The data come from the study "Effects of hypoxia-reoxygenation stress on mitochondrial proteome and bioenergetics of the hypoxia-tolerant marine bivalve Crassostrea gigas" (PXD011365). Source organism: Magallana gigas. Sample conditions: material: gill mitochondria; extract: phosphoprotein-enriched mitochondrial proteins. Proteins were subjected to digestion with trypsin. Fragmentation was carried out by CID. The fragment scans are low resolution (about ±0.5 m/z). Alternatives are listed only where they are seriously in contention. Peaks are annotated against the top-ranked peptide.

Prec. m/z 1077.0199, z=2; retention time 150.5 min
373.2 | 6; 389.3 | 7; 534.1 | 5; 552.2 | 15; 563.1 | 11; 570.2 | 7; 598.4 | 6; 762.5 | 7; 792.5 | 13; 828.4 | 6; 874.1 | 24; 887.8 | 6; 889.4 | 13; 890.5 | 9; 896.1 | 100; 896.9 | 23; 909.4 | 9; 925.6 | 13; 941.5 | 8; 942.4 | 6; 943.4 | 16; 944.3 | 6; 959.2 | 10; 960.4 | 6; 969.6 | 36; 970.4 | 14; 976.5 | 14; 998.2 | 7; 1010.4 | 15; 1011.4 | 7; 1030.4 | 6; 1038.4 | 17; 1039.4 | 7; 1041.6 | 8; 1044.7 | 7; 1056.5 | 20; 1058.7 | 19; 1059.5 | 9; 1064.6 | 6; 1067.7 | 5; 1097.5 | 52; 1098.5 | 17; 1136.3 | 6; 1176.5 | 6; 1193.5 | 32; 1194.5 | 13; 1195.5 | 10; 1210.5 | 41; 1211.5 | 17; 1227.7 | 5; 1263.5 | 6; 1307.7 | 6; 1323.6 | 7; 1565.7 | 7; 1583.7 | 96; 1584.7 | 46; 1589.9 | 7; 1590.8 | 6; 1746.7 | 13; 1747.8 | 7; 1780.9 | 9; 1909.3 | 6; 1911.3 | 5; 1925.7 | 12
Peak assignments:
- y3 +PEK, 373.2
- y6 +NTC(pam), 762.5
- y7 +F, 909.4
- y8 +T, 1010.4
- y9 +S, 1097.5
- y10 +I, 1210.5
- y11 +I, 1323.6
- y13 +PY, 1583.7
- y13²⁺, 792.5
- y14 +Y, 1746.7
- y14²⁺, 874.1
- y16²⁺ +TF, 998.2
- b5, 570.2
- b8 +PYI, 943.4
- b9 +I, 1056.5
- b15, 1780.9
- y10-NH3, 1193.5
- y13-H2O, 1565.7
- b5-H2O, 552.2
- b9-H2O, 1038.4
- b8 M+1, 944.3
- y8 M+1, 1011.4
- b9-H2O M+1, 1039.4
- y9 M+1, 1098.5
- y10-NH3 M+1, 1194.5
- y10 M+1, 1211.5
- y13 M+1, 1584.7
- y14 M+1, 1747.8
Best candidate: SATFYPYIISTFNTC(pam)PEK (0.75); or something else (0.25)
Neutral mass: 2152.025 Da